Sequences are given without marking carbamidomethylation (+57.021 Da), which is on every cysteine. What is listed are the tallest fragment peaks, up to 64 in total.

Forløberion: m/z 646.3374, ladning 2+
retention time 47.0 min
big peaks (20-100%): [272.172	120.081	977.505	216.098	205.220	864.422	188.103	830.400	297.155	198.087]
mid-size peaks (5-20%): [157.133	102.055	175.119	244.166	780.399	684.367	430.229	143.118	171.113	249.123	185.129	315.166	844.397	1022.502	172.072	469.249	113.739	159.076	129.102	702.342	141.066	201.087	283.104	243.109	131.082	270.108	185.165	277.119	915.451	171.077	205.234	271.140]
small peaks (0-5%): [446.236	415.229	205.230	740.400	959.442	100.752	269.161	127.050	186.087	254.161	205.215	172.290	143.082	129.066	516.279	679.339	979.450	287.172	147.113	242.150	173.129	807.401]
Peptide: NTVLGQYTGNPK - near certain
Modified residues: none
Molecular formula: C56H90N16O19
Error: +2.7 ppm
Bonds covered: 9 of 11
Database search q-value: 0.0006
Neutral mass: 1290.660 Da
Peak identities: 977.505 = y9+, 216.098 = b2+, 864.422 = y8+, 188.103 = a2+, 297.155 = b3-H2O+, 198.087 = b2-H2O+, 244.166 = y2+, 315.166 = b3+, 129.102 = y1-H2O+, 415.229 = y4+, 516.279 = y5+, 679.339 = y6+, 287.172 = a3+, 147.113 = y1+, 807.401 = y7+

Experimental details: Proteolysis was carried out with trypsin. The data come from Q Exactive.